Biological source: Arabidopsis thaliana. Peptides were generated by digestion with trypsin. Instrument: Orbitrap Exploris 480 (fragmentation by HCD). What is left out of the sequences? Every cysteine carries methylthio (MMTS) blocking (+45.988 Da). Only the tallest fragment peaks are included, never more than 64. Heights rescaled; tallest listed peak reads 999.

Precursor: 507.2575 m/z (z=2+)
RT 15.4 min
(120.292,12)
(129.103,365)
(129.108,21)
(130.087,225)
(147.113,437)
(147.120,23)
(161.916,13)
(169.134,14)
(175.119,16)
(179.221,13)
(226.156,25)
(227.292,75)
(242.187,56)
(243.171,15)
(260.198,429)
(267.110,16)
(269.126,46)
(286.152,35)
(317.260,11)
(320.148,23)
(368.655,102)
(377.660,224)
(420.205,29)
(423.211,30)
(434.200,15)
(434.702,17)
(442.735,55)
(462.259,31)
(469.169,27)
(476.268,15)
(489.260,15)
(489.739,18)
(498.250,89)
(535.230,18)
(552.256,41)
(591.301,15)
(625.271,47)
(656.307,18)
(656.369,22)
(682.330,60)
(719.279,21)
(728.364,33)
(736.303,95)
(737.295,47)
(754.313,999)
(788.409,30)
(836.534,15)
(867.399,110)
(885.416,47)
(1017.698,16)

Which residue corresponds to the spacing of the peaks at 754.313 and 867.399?
The interval measures 113.086 and matches leucine or isoleucine (L/I), residue mass 113.084.

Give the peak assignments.
y(1)-H2O: 129.103
y(1)-NH3: 130.087
y(1): 147.113
y(2)-H2O: 242.187
y(2)-NH3: 243.171
y(2): 260.198
int HE: 267.110
b(2)-NH3: 269.126
b(2): 286.152
b(5) 2+: 320.148
b(6)-H2O 2+: 368.655
b(6) 2+: 377.660
b(3): 423.211
b(7) 2+: 434.200
y(7) 2+: 442.735
y(4): 462.259
int HESD: 469.169
precursor-H2O 2+: 498.250
b(4)-NH3: 535.230
b(4): 552.256
y(5): 591.301
y(6): 728.364
b(6)-H2O: 736.303
b(6)-NH3: 737.295
b(6): 754.313
b(7): 867.399

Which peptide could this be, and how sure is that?
ERHESDLK (confidence 90%)

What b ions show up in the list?
b2, b3, b4, b5, b6 and b7.

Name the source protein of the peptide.
Eukaryotic translation initiation factor 3 subunit A (TIF3A1, Q9LD55), residues 731 to 738 (shared; other genes: 3).